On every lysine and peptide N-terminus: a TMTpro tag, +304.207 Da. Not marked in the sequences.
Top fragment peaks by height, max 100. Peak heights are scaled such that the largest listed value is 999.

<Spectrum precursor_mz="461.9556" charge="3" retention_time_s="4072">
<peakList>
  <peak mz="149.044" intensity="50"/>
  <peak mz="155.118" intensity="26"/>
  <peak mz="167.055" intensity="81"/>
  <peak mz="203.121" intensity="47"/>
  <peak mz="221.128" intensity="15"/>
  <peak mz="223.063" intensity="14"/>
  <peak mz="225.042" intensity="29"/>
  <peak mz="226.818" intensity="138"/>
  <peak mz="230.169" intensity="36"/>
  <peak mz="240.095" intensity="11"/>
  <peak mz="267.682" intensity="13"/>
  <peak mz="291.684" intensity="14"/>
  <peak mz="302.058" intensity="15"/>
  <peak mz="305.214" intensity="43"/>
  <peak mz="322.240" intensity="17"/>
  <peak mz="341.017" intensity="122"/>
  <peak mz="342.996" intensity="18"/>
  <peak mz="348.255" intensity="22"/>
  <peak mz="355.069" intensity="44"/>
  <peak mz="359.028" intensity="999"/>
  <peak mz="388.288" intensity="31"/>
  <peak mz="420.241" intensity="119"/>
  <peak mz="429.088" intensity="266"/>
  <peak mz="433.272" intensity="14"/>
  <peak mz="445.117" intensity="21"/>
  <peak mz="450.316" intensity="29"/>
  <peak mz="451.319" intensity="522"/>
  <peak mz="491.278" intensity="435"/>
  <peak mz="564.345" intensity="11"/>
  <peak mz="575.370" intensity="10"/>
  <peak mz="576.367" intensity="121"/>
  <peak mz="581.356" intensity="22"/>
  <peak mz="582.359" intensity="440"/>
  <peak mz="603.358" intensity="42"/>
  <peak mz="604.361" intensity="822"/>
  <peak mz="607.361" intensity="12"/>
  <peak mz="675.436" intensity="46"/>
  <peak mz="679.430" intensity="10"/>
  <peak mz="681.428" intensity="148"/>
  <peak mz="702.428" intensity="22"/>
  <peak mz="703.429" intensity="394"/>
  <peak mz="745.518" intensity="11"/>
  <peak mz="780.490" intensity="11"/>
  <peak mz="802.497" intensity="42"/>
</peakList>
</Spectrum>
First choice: DALVVMK
Conf.: firm
Also possible: none
PTMs: only the fixed ones; Intensity explained: 59%; Observed mass: 1382.845 Da; Stretches of unproven order: none
Peak identities: 291.684: y2^2 | 305.214: intact tag | 420.241: b1 | 451.319: y1 | 491.278: b2 | 564.345: y2-18 | 576.367: a3 | 582.359: y2 | 604.361: b3 | 675.436: a4 | 681.428: y3 | 703.429: b4 | 780.490: y4 | 802.497: b5

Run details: Digestion: trypsin. Source instrument: Orbitrap Fusion Lumos.